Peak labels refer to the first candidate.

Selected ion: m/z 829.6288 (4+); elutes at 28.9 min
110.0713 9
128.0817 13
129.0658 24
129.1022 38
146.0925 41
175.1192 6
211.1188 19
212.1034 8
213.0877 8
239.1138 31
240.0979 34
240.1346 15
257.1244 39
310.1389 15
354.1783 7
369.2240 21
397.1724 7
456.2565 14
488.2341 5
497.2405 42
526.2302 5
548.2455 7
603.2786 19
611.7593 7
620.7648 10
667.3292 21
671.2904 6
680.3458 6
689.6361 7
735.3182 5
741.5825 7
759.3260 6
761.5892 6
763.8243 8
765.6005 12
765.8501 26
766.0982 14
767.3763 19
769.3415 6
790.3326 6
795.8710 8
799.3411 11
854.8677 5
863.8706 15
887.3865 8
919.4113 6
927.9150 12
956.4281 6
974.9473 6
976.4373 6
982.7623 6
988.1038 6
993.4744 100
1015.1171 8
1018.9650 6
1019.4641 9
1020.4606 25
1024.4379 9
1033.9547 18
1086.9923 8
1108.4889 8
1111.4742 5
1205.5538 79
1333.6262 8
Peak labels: {"175.1192": "y(1)", "369.2240": "y(3)", "456.2565": "y(4)", "680.3458": "y(6)", "767.3763": "y(7)", "993.4744": "y(9)", "497.2405": "y(9)(2+)", "1108.4889": "y(10)", "1205.5538": "y(11)", "603.2786": "y(11)(2+)", "1333.6262": "y(12)", "667.3292": "y(12)(2+)", "488.2341": "y(13)(3+)", "795.8710": "y(15)(2+)", "974.9473": "y(18)(2+)", "1086.9923": "y(20)(2+)", "988.1038": "y(27)(3+)", "1020.4606": "y(28)(3+)", "765.6005": "y(28)(4+)", "257.1244": "b(2)", "354.1783": "b(3)", "887.3865": "b(8)", "799.3411": "b(14)(2+)", "976.4373": "y(9)-NH3", "239.1138": "b(2)-H2O", "240.0979": "b(2)-NH3", "548.2455": "b(5)-H2O", "790.3326": "b(14)-H2O(2+)", "854.8677": "b(15)-NH3(2+)", "129.0658": "int. GA", "213.0877": "int. PN[+0.9840]", "310.1389": "int. PPN[+0.9840]", "397.1724": "int. PPN[+0.9840]S", "110.0713": "Imm-H", "765.8501": "y(28)(4+) iso1", "766.0982": "y(28)(4+) iso2"}
Candidates, best first:
- QQPPN[+0.9840]SFSQQHSETQGAEKPDPESSHSPPR (prob. 0.75)
- QQPPNSFSQ[+0.9840]QHSETQGAEKPDPESSHSPPR (prob. 0.10)
- QQPPNSFSQQ[+0.9840]HSETQGAEKPDPESSHSPPR (prob. 0.10)
Organism: Homo sapiens
Measured neutral mass: 3314.486 Da

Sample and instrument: The biological source of the sample is Homo sapiens. Sample conditions: clinical group: histologically normal; time: adult; material: urinary bladder; extract: basic reversed-phase peptide fractionation; method: basic reversed-phase fractionation, LTQ Orbitrap Elite; fraction: 14. The proteins underwent trypsin digestion. The method of fragmentation was HCD.